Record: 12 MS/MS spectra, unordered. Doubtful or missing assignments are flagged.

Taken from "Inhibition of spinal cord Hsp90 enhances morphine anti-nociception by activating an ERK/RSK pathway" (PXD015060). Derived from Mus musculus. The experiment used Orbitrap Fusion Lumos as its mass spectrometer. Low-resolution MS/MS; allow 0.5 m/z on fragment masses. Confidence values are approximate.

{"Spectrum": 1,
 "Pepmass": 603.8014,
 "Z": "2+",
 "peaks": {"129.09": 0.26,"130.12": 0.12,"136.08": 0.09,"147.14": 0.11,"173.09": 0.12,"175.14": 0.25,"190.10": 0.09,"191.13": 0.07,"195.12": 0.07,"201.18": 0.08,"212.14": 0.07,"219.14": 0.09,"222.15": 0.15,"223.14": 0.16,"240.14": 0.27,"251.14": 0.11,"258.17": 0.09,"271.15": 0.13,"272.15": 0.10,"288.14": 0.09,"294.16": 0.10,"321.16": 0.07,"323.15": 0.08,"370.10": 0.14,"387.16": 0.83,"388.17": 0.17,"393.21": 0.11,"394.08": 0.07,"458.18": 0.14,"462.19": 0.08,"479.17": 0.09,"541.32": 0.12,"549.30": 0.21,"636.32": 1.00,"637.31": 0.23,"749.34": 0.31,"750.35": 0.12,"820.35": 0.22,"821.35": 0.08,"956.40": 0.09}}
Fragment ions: 175.14 (y1 +R), 288.14 (y2 +I), 549.30 (y5 +GGF), 636.32 (y6 +S), 749.34 (y7 +I), 820.35 (y8 +A), 240.14 (b2 +(-h2o)-EQ), 387.16 (b3 +M(ox)), 458.18 (b4 +A), 271.15 (y2-NH3), 222.15 (b2-H2O), 223.14 (b2-NH3), 370.10 (b3-NH3), 212.14 (a2), 388.17 (b3 13C), 637.31 (y6 13C), 750.35 (y7 13C), 821.35 (y8 13C)
Peptide candidates:
1. (-h2o)-EQM(ox)AISGGFIR - firm
Calculated mass: 1205.5863 Da; Share of listed intensity explained: 67%; Bonds covered: 7 of 10

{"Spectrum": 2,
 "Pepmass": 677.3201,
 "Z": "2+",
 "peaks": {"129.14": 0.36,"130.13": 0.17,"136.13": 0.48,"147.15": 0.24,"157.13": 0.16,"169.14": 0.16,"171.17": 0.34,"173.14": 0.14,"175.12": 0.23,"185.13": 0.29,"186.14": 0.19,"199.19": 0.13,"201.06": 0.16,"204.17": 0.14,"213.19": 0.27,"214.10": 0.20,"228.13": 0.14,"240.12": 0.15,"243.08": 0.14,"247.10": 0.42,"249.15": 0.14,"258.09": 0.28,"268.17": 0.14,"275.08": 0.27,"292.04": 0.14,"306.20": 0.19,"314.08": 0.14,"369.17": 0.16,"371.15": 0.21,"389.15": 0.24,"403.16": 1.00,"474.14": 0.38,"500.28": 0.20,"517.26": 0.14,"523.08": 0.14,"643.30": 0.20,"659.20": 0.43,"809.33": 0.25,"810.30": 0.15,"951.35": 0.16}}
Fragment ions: 147.15 (y1 +K), 389.15 (y3 +EL), 517.26 (y4 +Q), 809.33 (y6 +YE), 951.35 (y8 +AA), 275.08 (b2 +(-nh3)-QY), 403.16 (b3 +Q), 474.14 (b4 +A), 129.14 (y1-H2O), 243.08 (y2-NH3), 371.15 (y3-H2O), 500.28 (y4-NH3), 258.09 (b2-NH3), 247.10 (a2), 136.13 (immonium Y), 810.30 (y6 13C)
Peptide candidates:
1. (-nh3)-QYQAAYEQELK - firm
Calculated mass: 1352.6248 Da; Share of listed intensity explained: 52%; Bonds covered: 7 of 10

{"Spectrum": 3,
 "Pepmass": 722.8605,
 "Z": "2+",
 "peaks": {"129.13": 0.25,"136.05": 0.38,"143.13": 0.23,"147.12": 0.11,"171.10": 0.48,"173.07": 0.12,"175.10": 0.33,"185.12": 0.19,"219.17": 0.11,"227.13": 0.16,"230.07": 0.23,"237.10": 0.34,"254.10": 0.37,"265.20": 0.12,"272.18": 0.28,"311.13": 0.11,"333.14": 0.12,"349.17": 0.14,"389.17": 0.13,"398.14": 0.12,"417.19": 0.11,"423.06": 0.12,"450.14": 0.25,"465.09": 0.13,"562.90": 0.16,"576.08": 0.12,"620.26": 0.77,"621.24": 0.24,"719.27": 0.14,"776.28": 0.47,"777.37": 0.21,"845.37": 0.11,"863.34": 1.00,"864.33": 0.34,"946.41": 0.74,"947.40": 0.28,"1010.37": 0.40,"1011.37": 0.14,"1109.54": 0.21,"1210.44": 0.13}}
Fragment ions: 175.10 (y1 +R), 349.17 (y3 +SS), 450.14 (y4 +T), 620.26 (y6 +GL), 719.27 (y7 +V), 776.28 (y8 +G), 389.17 (y8^2), 863.34 (y9 +S), 1010.37 (y10 +M(ox)), 171.10 (b2 +VA), 272.18 (b3 +T), 845.37 (y9-H2O), 254.10 (b3-H2O), 417.19 (b4-H2O), 143.13 (a2), 136.05 (immonium Y), 621.24 (y6 13C), 777.37 (y8 13C), 864.33 (y9 13C), 1011.37 (y10 13C)
Peptide candidates:
1. VATYM(ox)SGVGLTSSR - firm
Calculated mass: 1443.7028 Da; Share of listed intensity explained: 63%; Bonds covered: 10 of 13

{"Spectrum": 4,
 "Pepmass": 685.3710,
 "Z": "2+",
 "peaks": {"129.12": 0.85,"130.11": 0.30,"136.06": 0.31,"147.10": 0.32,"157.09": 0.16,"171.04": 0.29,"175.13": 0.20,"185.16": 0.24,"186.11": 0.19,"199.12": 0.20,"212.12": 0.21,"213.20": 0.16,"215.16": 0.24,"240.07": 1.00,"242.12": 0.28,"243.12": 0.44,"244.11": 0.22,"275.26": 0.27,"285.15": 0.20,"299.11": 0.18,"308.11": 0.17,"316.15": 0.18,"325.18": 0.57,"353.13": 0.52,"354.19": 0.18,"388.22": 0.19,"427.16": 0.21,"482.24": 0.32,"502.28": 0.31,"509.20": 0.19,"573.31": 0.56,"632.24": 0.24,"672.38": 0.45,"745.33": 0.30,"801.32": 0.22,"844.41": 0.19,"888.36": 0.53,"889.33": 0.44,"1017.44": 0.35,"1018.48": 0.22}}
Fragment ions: 147.10 (y1 +K), 275.26 (y2 +K), 388.22 (y3 +L), 502.28 (y4 +N), 573.31 (y5 +A), 672.38 (y6 +V), 801.32 (y7 +E), 888.36 (y8 +S), 1017.44 (y9 +E), 509.20 (y9^2), 240.07 (b2 +(-nh3)-QQ), 353.13 (b3 +I), 482.24 (b4 +E), 129.12 (y1-H2O), 212.12 (a2), 325.18 (a3), 354.19 (b3 13C), 1018.48 (y9 13C)
Peptide candidates:
1. (-nh3)-QQIESEVANLKK - firm
Calculated mass: 1368.7249 Da; Share of listed intensity explained: 58%; Bonds covered: 10 of 11

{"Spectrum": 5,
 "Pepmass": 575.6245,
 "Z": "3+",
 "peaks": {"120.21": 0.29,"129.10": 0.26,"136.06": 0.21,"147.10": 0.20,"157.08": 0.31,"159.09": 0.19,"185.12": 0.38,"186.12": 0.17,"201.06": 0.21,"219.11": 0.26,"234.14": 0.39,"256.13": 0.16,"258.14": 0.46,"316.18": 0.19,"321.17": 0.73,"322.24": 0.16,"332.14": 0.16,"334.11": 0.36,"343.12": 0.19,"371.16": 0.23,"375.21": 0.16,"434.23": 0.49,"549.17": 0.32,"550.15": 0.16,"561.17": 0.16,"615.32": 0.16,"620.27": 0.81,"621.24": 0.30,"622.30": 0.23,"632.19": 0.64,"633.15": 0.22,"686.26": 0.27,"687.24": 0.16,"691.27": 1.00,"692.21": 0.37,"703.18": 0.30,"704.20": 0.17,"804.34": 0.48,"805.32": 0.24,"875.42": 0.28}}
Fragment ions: 147.10 (y1 +K), 234.14 (y2 +S), 321.17 (y3 +S), 434.23 (y4 +I), 549.17 (y5 +D), 620.27 (y6 +A), 691.27 (y7 +A), 804.34 (y8 +L), 875.42 (y9 +A), 334.11 (b3 +DAM(ox)), 561.17 (b5 +LN), 632.19 (b6 +A), 129.10 (y1-H2O), 316.18 (b3-H2O), 686.26 (b7-NH3), 159.09 (a2), 703.18 (b7 or b14^2), 120.21 (immonium F), 621.24 (y6 13C), 633.15 (b6 13C), 687.24 (b7-NH3 13C), 692.21 (y7 13C)
Peptide candidates:
1. DAM(ox)LNAAFALAADISSK - firm
Calculated mass: 1723.8451 Da; Share of listed intensity explained: 68%; Bonds covered: 12 of 16

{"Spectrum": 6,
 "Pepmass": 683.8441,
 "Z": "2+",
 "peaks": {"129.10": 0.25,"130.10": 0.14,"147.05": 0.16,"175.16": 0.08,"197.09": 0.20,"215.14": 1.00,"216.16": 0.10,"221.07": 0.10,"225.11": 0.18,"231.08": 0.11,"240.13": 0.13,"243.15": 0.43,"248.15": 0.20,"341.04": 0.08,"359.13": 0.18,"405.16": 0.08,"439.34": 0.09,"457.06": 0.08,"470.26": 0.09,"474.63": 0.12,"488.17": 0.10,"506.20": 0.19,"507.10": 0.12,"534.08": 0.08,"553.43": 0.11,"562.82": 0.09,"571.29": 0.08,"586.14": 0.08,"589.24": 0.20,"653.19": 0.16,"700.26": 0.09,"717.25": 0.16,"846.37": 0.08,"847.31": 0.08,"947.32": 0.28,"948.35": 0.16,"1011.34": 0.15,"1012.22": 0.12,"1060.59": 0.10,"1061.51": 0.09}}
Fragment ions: 147.05 (y1 +K), 248.15 (y2 +T), 506.20 (y4 +EE), 653.19 (y5 +M(ox)), 1011.34 (y8 +TEK), 562.82 (y9^2 +I), 243.15 (b2 +EL), 586.14 (b5 +ITE), 129.10 (y1-H2O), 231.08 (y2-NH3), 359.13 (y3-H2O), 488.17 (y4-H2O), 225.11 (b2-H2O), 439.34 (b4-H2O), 215.14 (a2), 1012.22 (y8 13C)
Peptide candidates:
1. ELITEKM(ox)EETK - firm
Calculated mass: 1365.6697 Da; Share of listed intensity explained: 55%; Bonds covered: 7 of 10

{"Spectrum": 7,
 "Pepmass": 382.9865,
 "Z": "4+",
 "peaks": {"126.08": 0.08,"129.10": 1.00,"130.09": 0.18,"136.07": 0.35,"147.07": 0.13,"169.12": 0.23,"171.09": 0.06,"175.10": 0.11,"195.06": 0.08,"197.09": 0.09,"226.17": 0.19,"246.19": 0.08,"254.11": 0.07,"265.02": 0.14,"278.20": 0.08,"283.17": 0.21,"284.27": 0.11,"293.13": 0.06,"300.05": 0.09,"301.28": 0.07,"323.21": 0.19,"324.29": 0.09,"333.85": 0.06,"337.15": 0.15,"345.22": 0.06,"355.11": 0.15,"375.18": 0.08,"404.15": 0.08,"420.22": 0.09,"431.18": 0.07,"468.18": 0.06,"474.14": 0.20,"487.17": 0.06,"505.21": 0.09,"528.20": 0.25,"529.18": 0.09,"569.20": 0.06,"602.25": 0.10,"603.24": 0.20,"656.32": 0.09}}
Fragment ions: 147.07 (y1 +K), 246.19 (y2 +V), 431.18 (y4 +GQ), 528.20 (y5 +P), 656.32 (y6 +K), 355.11 (b3 +(ac)-SKP), 129.10 (y1-H2O), 337.15 (b3-H2O), 569.20 (b11-H2O^2), 529.18 (y5 13C)
Peptide candidates:
1. (ac)-SKPPPKPVKPGQVK - tentative
2. SK(ac)PPPKPVKPGQVK - speculative
3. SKPPPK(ac)PVKPGQVK - speculative
4. SKPPPKPVK(ac)PGQVK - speculative
The peaks do not settle the modification site.

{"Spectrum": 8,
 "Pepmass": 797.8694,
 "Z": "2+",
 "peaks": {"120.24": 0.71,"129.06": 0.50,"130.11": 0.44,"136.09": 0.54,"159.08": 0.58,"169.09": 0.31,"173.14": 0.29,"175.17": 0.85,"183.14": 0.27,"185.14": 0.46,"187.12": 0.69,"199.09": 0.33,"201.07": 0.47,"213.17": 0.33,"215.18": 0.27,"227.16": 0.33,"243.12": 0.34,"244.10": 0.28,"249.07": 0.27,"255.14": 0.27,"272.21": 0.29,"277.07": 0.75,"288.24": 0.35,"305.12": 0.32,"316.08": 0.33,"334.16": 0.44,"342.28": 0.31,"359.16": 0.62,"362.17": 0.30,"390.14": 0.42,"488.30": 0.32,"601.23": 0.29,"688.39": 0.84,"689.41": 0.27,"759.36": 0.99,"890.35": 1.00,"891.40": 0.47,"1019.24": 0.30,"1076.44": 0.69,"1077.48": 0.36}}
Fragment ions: 175.17 (y1 +R), 288.24 (y2 +L), 359.16 (y3 +A), 488.30 (y4 +E), 601.23 (y5 +L), 688.39 (y6 +S), 759.36 (y7 +A), 890.35 (y8 +M), 1019.24 (y9 +E), 1076.44 (y10 +G), 243.12 (b2 +(pyro)-QM), 390.14 (b3 +F), 215.18 (a2), 362.17 (a3), 120.24 (immonium F), 689.41 (y6 13C), 891.40 (y8 13C), 1077.48 (y10 13C)
Peptide candidates:
1. (pyro)-QMFEGEMASLEALR - firm
Calculated mass: 1593.7167 Da; Share of listed intensity explained: 52%; Bonds covered: 12 of 13

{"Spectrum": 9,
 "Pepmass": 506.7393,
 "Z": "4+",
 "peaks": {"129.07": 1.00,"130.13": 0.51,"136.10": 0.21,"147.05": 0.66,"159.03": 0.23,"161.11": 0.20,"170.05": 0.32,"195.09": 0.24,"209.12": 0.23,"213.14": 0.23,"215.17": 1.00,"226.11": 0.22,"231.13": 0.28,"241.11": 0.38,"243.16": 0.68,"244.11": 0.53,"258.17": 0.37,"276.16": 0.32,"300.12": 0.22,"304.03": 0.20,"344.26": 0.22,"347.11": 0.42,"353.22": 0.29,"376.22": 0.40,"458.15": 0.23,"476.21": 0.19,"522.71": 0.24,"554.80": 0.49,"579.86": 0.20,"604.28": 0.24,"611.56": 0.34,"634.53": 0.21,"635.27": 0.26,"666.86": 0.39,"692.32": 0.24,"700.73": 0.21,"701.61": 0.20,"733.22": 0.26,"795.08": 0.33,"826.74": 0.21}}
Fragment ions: 147.05 (y1 +K), 276.16 (y2 +E), 347.11 (y3 +A), 476.21 (y4 +E), 604.28 (y5 +K), 376.22 (y6^2 +M(ox)), 554.80 (y9^2 +NKD), 611.56 (y10^2 +I), 826.74 (y14^2), 243.16 (b2 +IE), 579.86 (b10^2), 129.07 (y1-H2O), 458.15 (y4-H2O), 215.17 (a2), 733.22 (y12^2 or y6-H2O)
Peptide candidates:
1. IEEGMDQINKDM(ox)KEAEK - firm
Calculated mass: 2022.9238 Da; Share of listed intensity explained: 49%; Bonds covered: 11 of 16

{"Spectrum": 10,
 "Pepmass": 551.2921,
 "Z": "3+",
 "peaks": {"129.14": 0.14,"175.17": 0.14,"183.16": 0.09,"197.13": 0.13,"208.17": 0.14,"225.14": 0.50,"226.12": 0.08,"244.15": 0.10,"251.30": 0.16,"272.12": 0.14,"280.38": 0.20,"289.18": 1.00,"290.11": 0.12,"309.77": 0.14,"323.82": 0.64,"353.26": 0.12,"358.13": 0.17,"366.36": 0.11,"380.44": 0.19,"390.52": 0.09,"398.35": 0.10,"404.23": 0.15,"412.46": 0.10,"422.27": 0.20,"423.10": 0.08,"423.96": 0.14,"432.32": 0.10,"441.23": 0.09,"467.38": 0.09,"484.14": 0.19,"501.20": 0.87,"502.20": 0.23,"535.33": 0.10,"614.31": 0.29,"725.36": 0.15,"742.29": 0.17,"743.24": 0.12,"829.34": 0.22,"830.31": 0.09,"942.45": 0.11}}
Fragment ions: 175.17 (y1 +R), 289.18 (y2 +N), 404.23 (y3 +D), 501.20 (y4 +P), 251.30 (y4^2), 614.31 (y5 +L), 742.29 (y6 +Q), 829.34 (y7 +S), 942.45 (y8 +L), 225.14 (b2 +SH), 353.26 (b3 +K), 412.46 (b7^2), 272.12 (y2-NH3), 725.36 (y6-NH3), 432.32 (b4-H2O), 197.13 (a2), 422.27 (a4), 535.33 (a5), 502.20 (y4 13C), 830.31 (y7 13C)
Peptide candidates:
1. SHKPLM(ox)LSQLPDNR - firm
Calculated mass: 1650.8512 Da; Share of listed intensity explained: 62%; Bonds covered: 10 of 13

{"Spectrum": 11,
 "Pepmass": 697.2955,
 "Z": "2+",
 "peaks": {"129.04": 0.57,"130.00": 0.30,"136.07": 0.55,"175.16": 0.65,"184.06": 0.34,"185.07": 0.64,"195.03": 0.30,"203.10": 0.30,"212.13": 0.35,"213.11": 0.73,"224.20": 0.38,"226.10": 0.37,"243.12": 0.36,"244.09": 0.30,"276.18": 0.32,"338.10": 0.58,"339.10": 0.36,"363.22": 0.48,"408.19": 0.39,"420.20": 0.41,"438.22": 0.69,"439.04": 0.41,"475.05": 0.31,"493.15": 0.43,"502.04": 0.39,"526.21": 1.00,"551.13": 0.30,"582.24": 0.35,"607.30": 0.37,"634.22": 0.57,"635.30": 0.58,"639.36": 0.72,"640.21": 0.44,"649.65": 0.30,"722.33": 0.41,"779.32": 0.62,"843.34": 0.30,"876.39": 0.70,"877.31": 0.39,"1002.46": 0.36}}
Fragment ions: 175.16 (y1 +R), 276.18 (y2 +T), 363.22 (y3 +S), 526.21 (y4 +Y), 639.36 (y5 +I), 843.34 (y7 +GM(ox)), 551.13 (b5), 212.13 (b2-H2O), 213.11 (b2-NH3), 136.07 (immonium Y)
Peptide candidates:
1. QTGS(ph)PGM(ox)IYSTR - good
Calculated mass: 1392.5745 Da; Share of listed intensity explained: 30%; Bonds covered: 6 of 11

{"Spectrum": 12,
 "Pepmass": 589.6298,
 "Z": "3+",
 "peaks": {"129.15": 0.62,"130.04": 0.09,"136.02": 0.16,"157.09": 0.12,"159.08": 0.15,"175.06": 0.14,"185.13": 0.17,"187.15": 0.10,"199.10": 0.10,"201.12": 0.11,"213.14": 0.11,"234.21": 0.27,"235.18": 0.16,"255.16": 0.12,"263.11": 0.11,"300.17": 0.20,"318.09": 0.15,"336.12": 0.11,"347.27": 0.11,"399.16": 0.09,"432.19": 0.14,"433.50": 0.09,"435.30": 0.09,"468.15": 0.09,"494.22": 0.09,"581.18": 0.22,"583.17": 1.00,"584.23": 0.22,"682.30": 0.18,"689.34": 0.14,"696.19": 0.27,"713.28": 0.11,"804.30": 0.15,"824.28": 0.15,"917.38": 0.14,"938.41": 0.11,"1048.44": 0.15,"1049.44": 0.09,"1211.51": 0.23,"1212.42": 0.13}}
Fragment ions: 234.21 (y2 +SK), 347.27 (y3 +I), 494.22 (y4 +F), 581.18 (y5 +S), 682.30 (y6 +T), 199.10 (b3^2 +(pyro)-QRE), 468.15 (b4 +A), 583.17 (b5 +D), 696.19 (b6 +I), 824.28 (b7 +Q), 938.41 (b8 +N), 129.15 (y1-H2O), 584.23 (b5 13C)
Peptide candidates:
1. (pyro)-QREADIQNFTSFISK - firm
Calculated mass: 1765.8635 Da; Share of listed intensity explained: 49%; Bonds covered: 11 of 14